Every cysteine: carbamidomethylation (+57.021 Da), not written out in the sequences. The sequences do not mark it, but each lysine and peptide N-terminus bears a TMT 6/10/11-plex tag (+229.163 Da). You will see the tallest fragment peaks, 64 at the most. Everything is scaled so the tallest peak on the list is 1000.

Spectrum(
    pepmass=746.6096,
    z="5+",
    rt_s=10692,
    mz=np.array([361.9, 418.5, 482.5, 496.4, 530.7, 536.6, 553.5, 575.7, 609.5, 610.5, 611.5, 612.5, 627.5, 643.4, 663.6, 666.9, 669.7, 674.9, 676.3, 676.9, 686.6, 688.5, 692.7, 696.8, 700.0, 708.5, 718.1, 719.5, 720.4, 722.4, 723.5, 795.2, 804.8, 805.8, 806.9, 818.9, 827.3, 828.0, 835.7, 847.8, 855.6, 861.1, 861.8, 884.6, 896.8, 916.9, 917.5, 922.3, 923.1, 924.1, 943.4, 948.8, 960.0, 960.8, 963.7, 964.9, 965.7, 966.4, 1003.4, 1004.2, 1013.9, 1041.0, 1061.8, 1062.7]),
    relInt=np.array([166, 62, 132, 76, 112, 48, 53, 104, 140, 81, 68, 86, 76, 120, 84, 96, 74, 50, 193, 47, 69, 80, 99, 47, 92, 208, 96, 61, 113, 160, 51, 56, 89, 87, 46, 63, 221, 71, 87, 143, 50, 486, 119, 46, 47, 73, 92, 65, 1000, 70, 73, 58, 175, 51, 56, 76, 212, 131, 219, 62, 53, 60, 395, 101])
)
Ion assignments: 361.9 = b4 2+, 482.5 = b6 2+, 496.4 = b2, 575.7 = b7 2+, 609.5 = b3, 612.5 = y8 2+, 722.4 = b4, 723.5 = b4 M+1, 804.8 = b9 2+, 827.3 = y18 3+, 835.7 = b5, 847.8 = y13 2+, 861.1 = y19 3+, 923.1 = y20 3+, 948.8 = y15 2+, 963.7 = b6, 965.7 = y21 3+, 1003.4 = y22 3+, 1061.8 = y17 2+
Call: EHIIIQWTKPESDGGNEISNYLVDKR, high, 99%
Elemental formula: C158[13C]12H269N40[15N]3O50 | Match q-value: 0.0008 | Protein's organism: Mus musculus | Measured neutral mass: 3728.012 Da | Order not shown by the fragments: E1-H2, P10-E11, S12-D13, G14-I18, S19-R26

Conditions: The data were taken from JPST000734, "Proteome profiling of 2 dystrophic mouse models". The sample comes from Mus musculus. Recorded for this sample: strain: C57BL/6 background; material: tibialis anterior muscle; health: mixed: healthy and Duchenne muscular dystrophy models; time: 16 weeks of age; multiplexed genotypes: wild type, mdx, mdx52 (3 mice each). Protease: trypsin. These are CID spectra acquired on Q Exactive. MS2 resolution: low (0.5 m/z tolerance).